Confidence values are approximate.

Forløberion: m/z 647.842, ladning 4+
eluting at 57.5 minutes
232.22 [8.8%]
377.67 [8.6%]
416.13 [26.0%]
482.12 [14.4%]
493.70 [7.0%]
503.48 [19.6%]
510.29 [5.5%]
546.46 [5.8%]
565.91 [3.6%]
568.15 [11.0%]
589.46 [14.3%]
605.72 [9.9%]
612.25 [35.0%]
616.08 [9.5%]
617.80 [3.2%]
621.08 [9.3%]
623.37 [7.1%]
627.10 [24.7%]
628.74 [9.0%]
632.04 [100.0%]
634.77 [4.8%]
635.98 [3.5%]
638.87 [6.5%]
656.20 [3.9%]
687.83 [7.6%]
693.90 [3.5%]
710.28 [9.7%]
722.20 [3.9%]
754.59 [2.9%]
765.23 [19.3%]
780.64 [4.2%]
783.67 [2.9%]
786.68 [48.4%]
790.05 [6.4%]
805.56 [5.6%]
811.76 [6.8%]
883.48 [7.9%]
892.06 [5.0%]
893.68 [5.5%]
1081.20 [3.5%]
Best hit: (tmt)-AK(tmt)K(tmt)DDM(ox)DEEISIYDGR 0.99
Modified residues: a TMT 6/10/11-plex tag on the N-terminus, a TMT 6/10/11-plex tag on K2, a TMT 6/10/11-plex tag on K3 and oxidation on M6
Matched intensity: 27%
Taxon: Homo sapiens
Neutral mass: 2587.339 Da
Fragment matches: 232.22: y_2 | 510.29: y_4 | 623.37: y_5 | 710.28: y_6 | 565.91: b_4^2 | 754.59: b_7^2 | 883.48: b_9^2 | 589.46: b_9^3 | 627.10: b_10^3 | 786.68: b_14^3

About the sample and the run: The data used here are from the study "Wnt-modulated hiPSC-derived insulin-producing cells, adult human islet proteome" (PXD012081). The sample is from Homo sapiens. The sample: run type: fraction series; material: hiPSC-derived pancreatic endocrine cells and adult pancreatic islets (mixed in TMT pool); extract: basic pH reversed-phase peptide fraction. Protease for the digest: trypsin. Data were collected with CID fragmentation on Orbitrap Fusion. Fragment tolerance: 0.5 m/z.